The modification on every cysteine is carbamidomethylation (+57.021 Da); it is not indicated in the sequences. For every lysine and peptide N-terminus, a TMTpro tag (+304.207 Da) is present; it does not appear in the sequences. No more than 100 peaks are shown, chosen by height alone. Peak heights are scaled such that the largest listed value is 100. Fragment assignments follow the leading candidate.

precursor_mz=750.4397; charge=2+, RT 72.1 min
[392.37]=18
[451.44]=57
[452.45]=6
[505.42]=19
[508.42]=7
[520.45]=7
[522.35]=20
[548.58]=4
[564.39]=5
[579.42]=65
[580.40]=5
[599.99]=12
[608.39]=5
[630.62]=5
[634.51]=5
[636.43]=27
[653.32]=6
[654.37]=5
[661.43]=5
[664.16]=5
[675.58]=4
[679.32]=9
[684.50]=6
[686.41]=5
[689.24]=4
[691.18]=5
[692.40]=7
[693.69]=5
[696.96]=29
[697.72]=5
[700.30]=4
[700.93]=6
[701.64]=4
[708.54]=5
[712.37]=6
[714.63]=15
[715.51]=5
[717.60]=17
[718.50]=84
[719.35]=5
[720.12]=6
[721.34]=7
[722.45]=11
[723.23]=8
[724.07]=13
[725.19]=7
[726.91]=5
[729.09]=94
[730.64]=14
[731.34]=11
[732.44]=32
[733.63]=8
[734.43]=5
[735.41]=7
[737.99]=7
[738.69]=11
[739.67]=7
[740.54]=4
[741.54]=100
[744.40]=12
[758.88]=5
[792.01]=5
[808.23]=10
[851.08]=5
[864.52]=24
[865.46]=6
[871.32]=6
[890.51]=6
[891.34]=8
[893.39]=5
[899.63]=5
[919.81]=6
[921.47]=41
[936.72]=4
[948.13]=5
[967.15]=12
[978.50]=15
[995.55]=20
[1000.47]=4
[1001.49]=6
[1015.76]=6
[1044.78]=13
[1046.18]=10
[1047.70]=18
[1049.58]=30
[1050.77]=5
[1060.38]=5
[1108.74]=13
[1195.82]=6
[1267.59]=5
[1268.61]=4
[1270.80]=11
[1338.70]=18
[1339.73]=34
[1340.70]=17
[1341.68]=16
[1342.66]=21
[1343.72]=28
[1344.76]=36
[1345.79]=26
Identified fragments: 451.44: y1 +K, 522.35: y2 +A, 579.42: y3 +G, 692.40: y4 +L, 864.52: y6 +DG, 995.55: y7 +M, 1108.74: y8 +L, 392.37: b1 +S, 505.42: b2 +L, 636.43: b3 +M, 921.47: b6 +DGL, 978.50: b7 +G, 1049.58: b8 +A, 608.39: a3, 741.54: precursor-H2O++, 452.45: y1 isotope, 580.40: y3 isotope, 865.46: y6 isotope, 1050.77: b8 isotope
Peptide call: SLMDGLGAK, probability 99%
Mods: only the fixed ones | Elemental formula: C53[13C]14H116N12[15N]4O19S | Monoisotopic mass: 1498.8674 Da | Intensity explained: 34% | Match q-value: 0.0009 | Stretches of unproven order: D4-G5

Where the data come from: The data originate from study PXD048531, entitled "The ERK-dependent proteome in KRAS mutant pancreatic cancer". The biological source of the sample is Homo sapiens. Recorded for this sample: material: cultured cells; health: pancreatic ductal adenocarcinoma (KRAS mutant); extract: total peptides (global proteome); multiplexed conditions: SCH772984 1 uM vs vehicle (DMSO), 1 h and 24 h; fraction: 16. Proteins were digested with trypsin. MS instrument: Orbitrap Fusion Lumos | fragmentation: CID. Fragment masses are of low resolution, good to about 0.5 m/z.